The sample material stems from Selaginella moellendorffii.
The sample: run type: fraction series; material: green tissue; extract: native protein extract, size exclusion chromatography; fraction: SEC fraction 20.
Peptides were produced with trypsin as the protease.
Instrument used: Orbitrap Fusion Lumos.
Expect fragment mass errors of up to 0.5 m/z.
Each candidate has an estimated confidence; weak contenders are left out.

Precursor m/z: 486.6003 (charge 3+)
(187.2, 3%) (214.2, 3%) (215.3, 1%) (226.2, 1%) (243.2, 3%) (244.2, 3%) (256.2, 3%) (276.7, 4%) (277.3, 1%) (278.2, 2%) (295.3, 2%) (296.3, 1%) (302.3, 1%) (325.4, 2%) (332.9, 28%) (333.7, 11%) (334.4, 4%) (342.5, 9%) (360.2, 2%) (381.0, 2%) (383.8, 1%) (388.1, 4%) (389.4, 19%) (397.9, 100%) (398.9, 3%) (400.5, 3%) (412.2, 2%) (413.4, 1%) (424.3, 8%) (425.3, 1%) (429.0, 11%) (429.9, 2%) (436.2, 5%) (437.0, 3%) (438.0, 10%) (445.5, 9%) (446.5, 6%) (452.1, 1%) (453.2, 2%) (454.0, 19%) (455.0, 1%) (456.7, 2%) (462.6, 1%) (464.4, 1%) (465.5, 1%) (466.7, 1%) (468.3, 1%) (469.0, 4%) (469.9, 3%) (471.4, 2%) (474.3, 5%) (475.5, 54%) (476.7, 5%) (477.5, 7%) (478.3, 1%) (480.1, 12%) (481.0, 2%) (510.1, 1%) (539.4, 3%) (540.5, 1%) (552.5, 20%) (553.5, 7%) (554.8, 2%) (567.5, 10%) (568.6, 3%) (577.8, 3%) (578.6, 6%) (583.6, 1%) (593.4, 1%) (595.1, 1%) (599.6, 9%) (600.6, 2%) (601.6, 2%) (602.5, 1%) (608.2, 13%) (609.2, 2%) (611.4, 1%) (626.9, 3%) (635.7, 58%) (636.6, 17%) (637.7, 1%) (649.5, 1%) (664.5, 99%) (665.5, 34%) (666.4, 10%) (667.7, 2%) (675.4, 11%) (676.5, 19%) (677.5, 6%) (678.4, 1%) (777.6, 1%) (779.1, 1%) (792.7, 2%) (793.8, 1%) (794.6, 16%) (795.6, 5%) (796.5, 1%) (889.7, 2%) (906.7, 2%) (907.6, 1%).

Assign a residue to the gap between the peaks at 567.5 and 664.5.
The residue matching the gap of 97.0 is proline (P), residue mass 97.1.

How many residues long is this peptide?
13 residues long.

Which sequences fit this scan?
1. RVPAQNQPPPEPK (0.99)

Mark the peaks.
b2 256.2 | y6^2 332.9 | b7^2 397.9 | b4 424.3 | b4 iso1 425.3 | y8^2 454.0 | b5 552.5 | y5 567.5 | y5 iso1 568.6 | b11^2 608.2 | y6 664.5 | y6 iso1 665.5 | y7 792.7 | y7 iso1 793.8 | b7 794.6 | b7 iso1 795.6

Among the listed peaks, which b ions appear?
b2, b4, b5, b7 and b11.

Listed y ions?
y5, y6, y7 and y8.

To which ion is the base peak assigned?
m/z 397.9 is identified as b7^2, representing the first 7 residues (RVPAQNQ), charge 2+.